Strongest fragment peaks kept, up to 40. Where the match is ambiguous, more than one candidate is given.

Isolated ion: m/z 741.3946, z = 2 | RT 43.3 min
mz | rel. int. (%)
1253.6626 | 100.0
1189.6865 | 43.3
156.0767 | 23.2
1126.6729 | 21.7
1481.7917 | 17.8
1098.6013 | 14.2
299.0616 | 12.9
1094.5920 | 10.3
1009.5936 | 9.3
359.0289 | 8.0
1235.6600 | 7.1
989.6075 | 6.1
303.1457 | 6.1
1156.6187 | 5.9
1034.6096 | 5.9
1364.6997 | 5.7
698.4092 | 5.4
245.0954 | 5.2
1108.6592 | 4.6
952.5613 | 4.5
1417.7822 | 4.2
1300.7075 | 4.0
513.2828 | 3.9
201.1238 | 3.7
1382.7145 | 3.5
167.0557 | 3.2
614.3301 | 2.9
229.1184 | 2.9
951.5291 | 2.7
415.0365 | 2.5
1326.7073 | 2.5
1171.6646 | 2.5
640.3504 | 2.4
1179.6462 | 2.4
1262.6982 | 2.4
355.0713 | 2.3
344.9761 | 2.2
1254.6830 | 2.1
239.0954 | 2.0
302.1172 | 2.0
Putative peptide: VEPM(+15.99)GPLKTPLFH, secure, 99%
Modified residues: oxidation on M4
Molecular formula: C69H108N16O18S
Observed mass: 1480.775 Da
Fragment matches: y1 at 156.0767 | a2 at 201.1238 | b2 at 229.1184 | int PM(+15.99) at 245.0954 | int PM(+15.99)G at 302.1172 | y2 at 303.1457 | y4 at 513.2828 | y5 at 614.3301 | int PM(+15.99)GPLK at 640.3504 | y8 at 952.5613 | y10 at 1156.6187 | b11 at 1179.6462 | y11-H2O at 1235.6600 | y11 at 1253.6626 | b12 at 1326.7073 | y12-H2O at 1364.6997 | y12 at 1382.7145 | precursor at 1481.7917

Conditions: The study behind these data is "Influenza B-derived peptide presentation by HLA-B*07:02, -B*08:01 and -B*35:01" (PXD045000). The sample derives from Homo sapiens. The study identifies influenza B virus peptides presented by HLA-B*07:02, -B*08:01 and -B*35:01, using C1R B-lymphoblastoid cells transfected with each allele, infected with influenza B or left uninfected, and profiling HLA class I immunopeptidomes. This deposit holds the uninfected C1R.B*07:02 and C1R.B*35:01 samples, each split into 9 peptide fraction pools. The sample: strain: C1R.B*07:02; material: B-lymphoblastoid cells; genotype: transfected with HLA-B*07:02; treatment: uninfected; extract: HLA class I peptides immunopurified with W6/32 antibody; fraction: pool 4. Sample preparation did not include digestion with a protease. Which instrument? Q Exactive.